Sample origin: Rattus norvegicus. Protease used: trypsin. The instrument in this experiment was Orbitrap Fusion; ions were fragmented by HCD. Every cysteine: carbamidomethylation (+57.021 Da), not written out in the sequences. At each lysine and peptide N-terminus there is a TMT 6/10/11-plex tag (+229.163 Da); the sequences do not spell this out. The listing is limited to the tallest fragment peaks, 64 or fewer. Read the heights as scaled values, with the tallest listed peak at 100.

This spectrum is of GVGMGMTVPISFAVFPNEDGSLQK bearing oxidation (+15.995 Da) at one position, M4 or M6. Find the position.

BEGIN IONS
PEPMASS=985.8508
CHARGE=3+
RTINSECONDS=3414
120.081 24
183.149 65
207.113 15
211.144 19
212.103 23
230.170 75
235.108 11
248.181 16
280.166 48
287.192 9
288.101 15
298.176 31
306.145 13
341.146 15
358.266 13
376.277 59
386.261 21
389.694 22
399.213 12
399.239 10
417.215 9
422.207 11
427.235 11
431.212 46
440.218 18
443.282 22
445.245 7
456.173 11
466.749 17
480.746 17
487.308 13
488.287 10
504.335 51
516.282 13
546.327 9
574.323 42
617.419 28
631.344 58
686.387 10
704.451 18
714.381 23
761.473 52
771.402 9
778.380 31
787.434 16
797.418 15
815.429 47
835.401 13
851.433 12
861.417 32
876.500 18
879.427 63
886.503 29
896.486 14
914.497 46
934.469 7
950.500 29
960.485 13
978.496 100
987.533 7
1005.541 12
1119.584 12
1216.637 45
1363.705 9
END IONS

The ion evidence from b4+ at 574.323 and b5+ at 631.344 matches a modified M6 and not a modification on M4. The location is M6: GVGMGM(+15.99)TVPISFAVFPNEDGSLQK.

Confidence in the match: 0.99
Marked peaks: 376.28 = y1+ | 504.34 = y2+ | 617.42 = y3+ | 704.45 = y4+ | 761.47 = y5+ | 876.50 = y6+ | 1005.54 = y7+ | 1119.58 = y8+ | 1216.64 = y9+ | 1363.71 = y10+ | 287.19 = b1+ | 386.26 = b2+ | 443.28 = b3+ | 574.32 = b4+ | 631.34 = b5+ | 778.38 = b6+ | 879.43 = b7+ | 978.50 = b8+ | 487.31 = y2-NH3+ | 987.53 = y7-H2O+ | 714.38 = b6-CH4SO+ | 815.43 = b7-CH4SO+ | 861.42 = b7-H2O+ | 914.50 = b8-CH4SO+ | 960.49 = b8-H2O+ | 358.27 = a2+ | 546.33 = a4+ | 851.43 = a7+ | 950.50 = a8+ | 183.15 = int(PI-CO) | 207.11 = int(SF-CO) | 211.14 = int(PI) | 212.10 = int(PN) | 235.11 = int(SF) | 280.17 = int(TVP-H2O) | 298.18 = int(TVP) | 306.15 = int(SFA) | 341.15 = int(PNE) | 445.25 = int(PISF) | 456.17 = int(PNED) | 516.28 = int(PISFA) | 120.08 = imm F | 230.17 = intact tag